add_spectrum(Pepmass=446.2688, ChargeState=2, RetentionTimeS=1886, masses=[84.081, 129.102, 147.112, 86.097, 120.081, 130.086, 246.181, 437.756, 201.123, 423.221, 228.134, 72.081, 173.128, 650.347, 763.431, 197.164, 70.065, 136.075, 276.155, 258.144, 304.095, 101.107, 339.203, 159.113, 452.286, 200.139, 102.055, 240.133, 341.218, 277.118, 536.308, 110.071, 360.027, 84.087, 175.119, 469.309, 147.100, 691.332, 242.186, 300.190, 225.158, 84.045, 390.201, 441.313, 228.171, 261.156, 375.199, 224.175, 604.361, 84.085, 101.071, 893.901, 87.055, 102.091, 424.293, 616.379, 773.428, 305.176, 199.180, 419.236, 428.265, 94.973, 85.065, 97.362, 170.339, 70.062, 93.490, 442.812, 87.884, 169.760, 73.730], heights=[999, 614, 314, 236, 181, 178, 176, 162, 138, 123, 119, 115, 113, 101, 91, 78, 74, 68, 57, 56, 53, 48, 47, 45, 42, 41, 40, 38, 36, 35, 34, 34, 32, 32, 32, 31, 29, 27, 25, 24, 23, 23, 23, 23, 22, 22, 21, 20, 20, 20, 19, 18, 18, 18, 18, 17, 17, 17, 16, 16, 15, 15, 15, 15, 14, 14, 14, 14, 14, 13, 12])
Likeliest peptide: KLNIFEK (confident)
PTMs: none
Molecular formula: C42H70N10O11
Monoisotopic mass: 890.5226 Da
Precursor mass error: +0.6 ppm
Share of listed intensity explained: 68%
Cleavages seen: 6 of 6
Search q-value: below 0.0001
Precursor neutral mass: 890.523 Da
Annotation: 147.11 y1, 276.16 y2, 423.22 y3, 536.31 y4, 650.35 y5, 763.43 y6, 242.19 b2, 469.31 b4, 616.38 b5, 129.10 y1-H2O, 130.09 y1-NH3, 258.14 y2-H2O, 224.18 b2-H2O, 225.16 b2-NH3, 339.20 b3-NH3, 452.29 b4-NH3, 101.11 a1, 437.76 precursor-NH3 2+, 341.22 int(LNI), 375.20 int(NIF), 390.20 int(IFE), 84.05 imm E-H2O, 84.08 imm K-NH3, 86.10 imm L/I, 87.06 imm N, 102.06 imm E, 120.08 imm F

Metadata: The sample analysed here came from Maribacter sp. MAR_2009_72. The study asks how particle-associated Maribacter strains degrade laminarin without a canonical polysaccharide utilization locus. Maribacter sp. MAR_2009_72 was grown on limiting casamino acids alone or with added laminarin, glucose or galactose, in triplicate cultures, and whole-cell proteomes were compared. The sample: strain: MAR_2009_72 (DSM 29384); material: cells; medium: HaHa_100V with 0.3 g/L casamino acids; treatment: galactose; dose: 2 g/L; time: harvest at OD600 0.25. The sample was digested using trypsin. These are HCD spectra acquired on Q Exactive HF.